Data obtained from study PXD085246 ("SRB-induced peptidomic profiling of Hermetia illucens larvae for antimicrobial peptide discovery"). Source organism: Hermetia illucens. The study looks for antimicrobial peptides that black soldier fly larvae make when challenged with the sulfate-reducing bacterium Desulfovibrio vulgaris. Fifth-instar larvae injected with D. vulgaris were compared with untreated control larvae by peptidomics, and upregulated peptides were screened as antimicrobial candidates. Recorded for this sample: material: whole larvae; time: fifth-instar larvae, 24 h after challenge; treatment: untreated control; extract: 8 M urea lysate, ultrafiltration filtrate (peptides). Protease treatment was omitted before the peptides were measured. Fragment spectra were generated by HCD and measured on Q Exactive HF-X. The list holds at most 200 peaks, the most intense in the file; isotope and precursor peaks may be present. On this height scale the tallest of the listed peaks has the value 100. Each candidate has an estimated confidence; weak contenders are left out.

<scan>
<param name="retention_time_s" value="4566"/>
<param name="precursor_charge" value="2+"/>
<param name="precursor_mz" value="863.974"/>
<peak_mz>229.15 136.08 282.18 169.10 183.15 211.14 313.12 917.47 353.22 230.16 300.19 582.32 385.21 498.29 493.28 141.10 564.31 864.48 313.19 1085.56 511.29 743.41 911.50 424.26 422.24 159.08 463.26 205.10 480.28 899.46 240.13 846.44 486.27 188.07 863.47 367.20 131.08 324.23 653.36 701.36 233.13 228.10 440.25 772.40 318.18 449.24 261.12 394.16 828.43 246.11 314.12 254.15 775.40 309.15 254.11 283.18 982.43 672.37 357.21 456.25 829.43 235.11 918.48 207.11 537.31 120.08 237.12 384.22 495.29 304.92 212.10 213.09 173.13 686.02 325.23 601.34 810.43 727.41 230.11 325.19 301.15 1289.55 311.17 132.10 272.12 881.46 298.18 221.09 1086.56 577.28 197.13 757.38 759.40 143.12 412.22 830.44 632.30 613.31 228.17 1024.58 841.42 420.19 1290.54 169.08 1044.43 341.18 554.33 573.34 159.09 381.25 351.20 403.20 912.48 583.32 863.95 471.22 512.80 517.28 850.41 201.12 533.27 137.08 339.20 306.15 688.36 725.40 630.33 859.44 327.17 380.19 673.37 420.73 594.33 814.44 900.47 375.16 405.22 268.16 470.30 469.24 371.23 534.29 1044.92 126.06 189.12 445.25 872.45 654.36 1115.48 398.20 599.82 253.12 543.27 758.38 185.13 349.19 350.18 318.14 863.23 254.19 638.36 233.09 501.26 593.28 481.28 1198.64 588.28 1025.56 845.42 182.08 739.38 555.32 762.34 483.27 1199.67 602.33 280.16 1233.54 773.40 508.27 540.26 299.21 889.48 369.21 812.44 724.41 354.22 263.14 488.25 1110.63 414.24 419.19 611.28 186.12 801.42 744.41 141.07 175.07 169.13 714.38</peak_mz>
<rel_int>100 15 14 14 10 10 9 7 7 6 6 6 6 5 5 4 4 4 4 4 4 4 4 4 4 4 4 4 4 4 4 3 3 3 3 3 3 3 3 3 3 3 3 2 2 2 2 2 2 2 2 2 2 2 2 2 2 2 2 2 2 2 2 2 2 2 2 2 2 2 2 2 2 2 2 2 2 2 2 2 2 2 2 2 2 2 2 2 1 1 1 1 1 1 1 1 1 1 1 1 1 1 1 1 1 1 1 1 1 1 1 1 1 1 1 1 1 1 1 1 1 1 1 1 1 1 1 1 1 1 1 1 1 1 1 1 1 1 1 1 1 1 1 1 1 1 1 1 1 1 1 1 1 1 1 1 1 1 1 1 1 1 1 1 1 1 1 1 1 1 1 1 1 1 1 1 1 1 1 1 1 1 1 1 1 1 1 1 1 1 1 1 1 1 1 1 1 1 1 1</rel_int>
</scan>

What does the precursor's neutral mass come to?
The m/z less the proton mass (1.00728), all multiplied by 2, is 1725.933 Da.

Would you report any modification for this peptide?
No modifications to list.

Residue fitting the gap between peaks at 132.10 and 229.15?
gap=97.05; residue=proline (P); residue mass=97.05

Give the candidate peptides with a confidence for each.
SSPLLGGYAAPALASAAPL
How sure: high, 99%

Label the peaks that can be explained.
131.08: int. AS-CO, 132.10: y1, 136.08: immonium Y, 137.08: immonium Y 13C, 141.07: int. AS-H2O, 141.10: int. AP-CO, 159.08: int. AS, 169.10: int. AP, 175.07: b2, 185.13: int. AL, 207.11: int. YA-CO, 211.14: y2-H2O, 212.10: int. ASA-H2O, 221.09: int. GY, 229.15: y2, 230.11: int. ASA, 230.16: y2 13C, 235.11: int. YA, 240.13: int. AAP, 254.11: b3-H2O, 272.12: b3, 280.16: int. SPL-H2O, 282.18: y3-H2O, 283.18: y3-H2O 13C, 298.18: int. SPL, 300.19: y3, 301.15: int. ASAA, 306.15: int. YAA, 311.17: int. AAPA, 324.23: int. PLL, 327.17: int. SAAP, 353.22: y4-H2O, 354.22: y4-H2O 13C, 357.21: a4, 367.20: b4-H2O, 371.23: y4, 381.25: int. PLLG, 385.21: b4, 403.20: int. YAAP, 440.25: y5-H2O, 470.30: a5, 480.28: b5-H2O, 498.29: b5, 511.29: y6-H2O, 537.31: b6-H2O, 555.32: b6, 757.38: b8-H2O, 775.40: b8, 828.43: b9-H2O, 829.43: b9-H2O 13C, 830.44: b9-H2O 13C2, 846.44: b9, 889.48: a10, 899.46: b10-H2O, 900.47: b10-H2O 13C, 917.47: b10, 918.48: b10 13C, 1085.56: b12, 1086.56: b12 13C, 1198.64: b13

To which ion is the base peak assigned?
m/z 229.15 is assigned as y2, that is, the last 2 residues (PL), charge 1+.

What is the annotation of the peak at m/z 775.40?
mz=775.40; ion=b8; description=the first 8 residues (SSPLLGGY), charge 1+